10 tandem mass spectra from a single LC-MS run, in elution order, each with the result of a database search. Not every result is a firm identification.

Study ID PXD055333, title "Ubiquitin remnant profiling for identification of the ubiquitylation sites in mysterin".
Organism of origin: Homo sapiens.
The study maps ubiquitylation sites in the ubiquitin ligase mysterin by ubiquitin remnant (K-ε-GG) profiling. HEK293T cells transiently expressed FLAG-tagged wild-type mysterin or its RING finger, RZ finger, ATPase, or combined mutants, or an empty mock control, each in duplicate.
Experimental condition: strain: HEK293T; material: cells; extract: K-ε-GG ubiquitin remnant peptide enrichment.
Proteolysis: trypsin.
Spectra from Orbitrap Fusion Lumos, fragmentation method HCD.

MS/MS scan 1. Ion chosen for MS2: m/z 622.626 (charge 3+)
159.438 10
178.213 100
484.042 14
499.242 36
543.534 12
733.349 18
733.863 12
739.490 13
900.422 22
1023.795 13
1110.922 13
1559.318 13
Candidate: ESPSPK[GG]EPPQDNPSSR
Confidence: tentative, 60%
Next best: none of these (tentative, 40%)
Fragment matches: 499.242 -> y9(2+); 733.349 -> y12(2+); 900.422 -> y8

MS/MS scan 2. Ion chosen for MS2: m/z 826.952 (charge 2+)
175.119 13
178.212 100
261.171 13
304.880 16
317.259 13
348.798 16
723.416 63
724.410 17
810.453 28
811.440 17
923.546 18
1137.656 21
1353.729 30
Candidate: GK[GG]SETILSPPPEKR
Confidence: good, 90%
Fragment matches: 175.119 -> y1; 723.416 -> y6; 810.453 -> y7; 923.546 -> y8; 1137.656 -> y10; 1353.729 -> y12

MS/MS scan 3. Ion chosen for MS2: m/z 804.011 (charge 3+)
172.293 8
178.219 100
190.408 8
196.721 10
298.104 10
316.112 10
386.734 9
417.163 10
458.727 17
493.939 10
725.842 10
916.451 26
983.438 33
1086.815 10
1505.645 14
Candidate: EGEEPTVYSDEEEPK[GG]DESAR
Confidence: tentative, 60%
Next best: none of these (tentative, 40%)
Fragment matches: 298.104 -> b3-18; 316.112 -> b3; 458.727 -> y7(2+); 916.451 -> y7; 983.438 -> y16(2+); 1505.645 -> y12

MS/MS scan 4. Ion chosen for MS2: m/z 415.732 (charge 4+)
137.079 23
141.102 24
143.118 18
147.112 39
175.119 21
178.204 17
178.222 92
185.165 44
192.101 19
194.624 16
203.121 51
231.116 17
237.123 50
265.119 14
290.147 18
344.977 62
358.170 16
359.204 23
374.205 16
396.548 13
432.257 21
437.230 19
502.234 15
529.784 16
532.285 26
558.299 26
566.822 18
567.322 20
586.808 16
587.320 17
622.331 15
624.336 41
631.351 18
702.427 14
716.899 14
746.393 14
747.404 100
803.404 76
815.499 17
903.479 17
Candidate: LGK[GG]DSGLKPFEQVK
Confidence: good, 90%
Fragment matches: 143.118 -> a2; 147.112 -> y1; 374.205 -> y6(2+); 566.822 -> y10(2+); 567.322 -> y10(2+) iso1; 624.336 -> y11(2+); 747.404 -> y6

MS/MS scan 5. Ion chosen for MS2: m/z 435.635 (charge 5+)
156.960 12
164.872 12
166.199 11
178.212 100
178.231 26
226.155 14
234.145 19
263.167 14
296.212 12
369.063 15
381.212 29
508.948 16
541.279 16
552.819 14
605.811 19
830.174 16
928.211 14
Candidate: KPSASERLPDEK[GG]VELFSK
Confidence: fair, 80%
Next best: K[GG]PSASERLPDEKVELFSK (speculative, 10%)
Fragment matches for the first candidate: 226.155 -> b2; 234.145 -> y2; 381.212 -> y3; 541.279 -> b10(2+); 605.811 -> b11(2+)

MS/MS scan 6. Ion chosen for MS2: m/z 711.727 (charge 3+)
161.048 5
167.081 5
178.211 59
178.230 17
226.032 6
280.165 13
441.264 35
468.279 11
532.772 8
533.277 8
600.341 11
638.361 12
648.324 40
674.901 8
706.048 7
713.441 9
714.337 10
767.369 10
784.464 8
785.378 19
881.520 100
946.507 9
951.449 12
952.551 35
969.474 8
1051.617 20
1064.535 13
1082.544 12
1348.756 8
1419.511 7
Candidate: QGQETAVAPSLVAPALNK[GG]PK
Confidence: good, 85%
Next best: none of these (speculative, 15%)
Fragment matches: 441.264 -> y7(2+); 468.279 -> int PSLVA; 600.341 -> y4; 638.361 -> int PALNK[GG]; 674.901 -> y12(2+); 706.048 -> precursor-17(3+); 713.441 -> y5; 714.337 -> b7; 767.369 -> b8-18; 784.464 -> y6; 785.378 -> b8; 881.520 -> y7; 951.449 -> b10-18; 952.551 -> y8; 969.474 -> b10; 1051.617 -> y9; 1064.535 -> b11-18; 1082.544 -> b11

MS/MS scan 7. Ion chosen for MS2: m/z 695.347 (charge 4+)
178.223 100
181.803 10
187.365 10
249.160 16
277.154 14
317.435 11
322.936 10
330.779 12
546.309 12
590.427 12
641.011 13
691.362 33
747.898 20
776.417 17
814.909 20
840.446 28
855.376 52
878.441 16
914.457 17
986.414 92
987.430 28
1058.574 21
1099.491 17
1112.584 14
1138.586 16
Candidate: IYK[GG]TTTHVPPELGQIMDSETFEK
Confidence: good, 90%
Fragment matches: 249.160 -> a2; 277.154 -> b2; 691.362 -> b11(2+); 747.898 -> b12(2+); 776.417 -> b13(2+); 840.446 -> b14(2+); 855.376 -> y7; 986.414 -> y8; 1058.574 -> b8; 1099.491 -> y9; 1138.586 -> b9-17

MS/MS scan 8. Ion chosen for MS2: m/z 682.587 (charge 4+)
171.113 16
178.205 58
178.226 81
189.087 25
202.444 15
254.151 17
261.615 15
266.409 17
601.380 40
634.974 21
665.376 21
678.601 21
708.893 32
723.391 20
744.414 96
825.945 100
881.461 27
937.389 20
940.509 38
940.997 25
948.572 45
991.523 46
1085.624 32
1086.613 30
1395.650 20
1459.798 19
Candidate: STMDNPTTTQYASLMHSFILK[GG]AR
Confidence: good, 90%
Fragment matches: 189.087 -> b2; 601.380 -> y4; 665.376 -> y10(2+); 708.893 -> y11(2+); 744.414 -> y12(2+); 825.945 -> y13(2+); 881.461 -> y14-17(2+); 940.509 -> y15(2+); 948.572 -> y7; 1085.624 -> y8

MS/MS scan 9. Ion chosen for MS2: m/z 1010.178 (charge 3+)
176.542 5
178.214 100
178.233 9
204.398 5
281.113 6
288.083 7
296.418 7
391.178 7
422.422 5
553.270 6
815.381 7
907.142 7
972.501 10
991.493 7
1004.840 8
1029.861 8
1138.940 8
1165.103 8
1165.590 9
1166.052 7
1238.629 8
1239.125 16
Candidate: [Gln->pyro-Glu]-QQAK[GG]FDEC[Carbamidomethyl]VLDKLGWVRPDLGELSK
Confidence: tentative, 55%
Next best: none of these (tentative, 45%)
Fragment matches: 553.270 -> b4; 815.381 -> b6; 1165.103 -> y20(2+); 1238.629 -> y21(2+); 1239.125 -> y21(2+) iso1

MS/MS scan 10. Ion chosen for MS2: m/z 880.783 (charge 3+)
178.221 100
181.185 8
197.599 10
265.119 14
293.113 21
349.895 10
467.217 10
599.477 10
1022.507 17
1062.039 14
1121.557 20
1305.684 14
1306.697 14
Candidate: EYLLGSTAEEK[GG]AIVQQWLEYR
Confidence: good, 90%
Fragment matches: 265.119 -> a2; 293.113 -> b2; 467.217 -> y3; 1022.507 -> y7; 1121.557 -> y8; 1305.684 -> y10; 1306.697 -> y10 iso1